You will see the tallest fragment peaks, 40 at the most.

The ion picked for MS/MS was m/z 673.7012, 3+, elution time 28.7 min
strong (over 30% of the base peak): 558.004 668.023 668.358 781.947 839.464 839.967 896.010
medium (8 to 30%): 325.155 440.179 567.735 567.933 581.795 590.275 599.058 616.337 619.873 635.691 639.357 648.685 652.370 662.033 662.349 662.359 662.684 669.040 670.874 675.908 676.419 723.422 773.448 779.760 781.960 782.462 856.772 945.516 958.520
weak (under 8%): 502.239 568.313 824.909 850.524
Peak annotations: 325.16 -> b3-NH3, 440.18 -> b4-NH3, 635.69 -> y16^3+, 668.02 -> parent-NH3^3+, 668.36 -> parent-NH3^3+ isotope, 675.91 -> y11^2+, 773.45 -> y13-NH3^2+, 781.95 -> y13^2+, 839.46 -> y14^2+, 839.97 -> y14^2+ isotope, 896.01 -> y15^2+
Candidate peptides:
  NNLDPDLPYKFLKAKKD	good, 90%
Mods: none | Formula: C93H147N23O27 | Theoretical neutral mass: 2018.0837 Da | Error: -0.9 ppm | Explained intensity: 56% | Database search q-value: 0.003 | Measured neutral mass: 2018.082 Da

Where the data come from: The analysed material came from Mus musculus. Experimental condition: material: liver; extract: endogenous peptide extract. The peptides under study were measured in the absence of a protease digestion step. The data come from timsTOF HT.